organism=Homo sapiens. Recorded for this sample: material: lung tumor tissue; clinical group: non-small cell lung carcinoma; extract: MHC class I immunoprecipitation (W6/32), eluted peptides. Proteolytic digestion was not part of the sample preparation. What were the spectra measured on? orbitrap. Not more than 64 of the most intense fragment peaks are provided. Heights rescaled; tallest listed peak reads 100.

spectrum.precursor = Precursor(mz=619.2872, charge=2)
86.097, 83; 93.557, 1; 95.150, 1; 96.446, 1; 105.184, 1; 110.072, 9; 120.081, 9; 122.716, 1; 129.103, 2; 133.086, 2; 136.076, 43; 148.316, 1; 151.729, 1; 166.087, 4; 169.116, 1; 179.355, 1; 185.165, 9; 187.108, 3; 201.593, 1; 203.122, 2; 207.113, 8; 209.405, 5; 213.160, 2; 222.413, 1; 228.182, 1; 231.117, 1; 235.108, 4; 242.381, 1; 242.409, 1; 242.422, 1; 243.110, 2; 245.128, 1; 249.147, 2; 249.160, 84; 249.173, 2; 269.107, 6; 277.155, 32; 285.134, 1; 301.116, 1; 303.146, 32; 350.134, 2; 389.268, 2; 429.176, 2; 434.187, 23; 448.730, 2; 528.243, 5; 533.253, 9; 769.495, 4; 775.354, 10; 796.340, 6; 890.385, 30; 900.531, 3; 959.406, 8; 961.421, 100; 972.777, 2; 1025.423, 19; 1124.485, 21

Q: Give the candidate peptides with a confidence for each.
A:
- IYADNQVMHF - 99%

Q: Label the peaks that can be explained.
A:
166.087 y_1
303.146 y_2
434.187 y_3
533.253 y_4
775.354 y_6
890.385 y_7
961.421 y_8
1124.485 y_9
277.155 b_2
285.134 y_2-H2O
249.160 a_2
203.122 internal VM-CO
207.113 internal YA-CO
231.117 internal VM
235.108 internal YA
243.110 internal NQ
269.107 internal MH
301.116 internal ADN
350.134 internal YAD
429.176 internal ADNQ
86.097 immonium L/I
110.072 immonium H
120.081 immonium F
136.076 immonium Y

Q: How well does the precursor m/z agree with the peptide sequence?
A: The calculated m/z equals 619.2871; accordingly, the error equals +0.1 ppm.

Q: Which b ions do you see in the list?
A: b2.

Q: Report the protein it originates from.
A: DNA polymerase epsilon catalytic subunit A (POLE, Q07864), residues 1812 to 1821.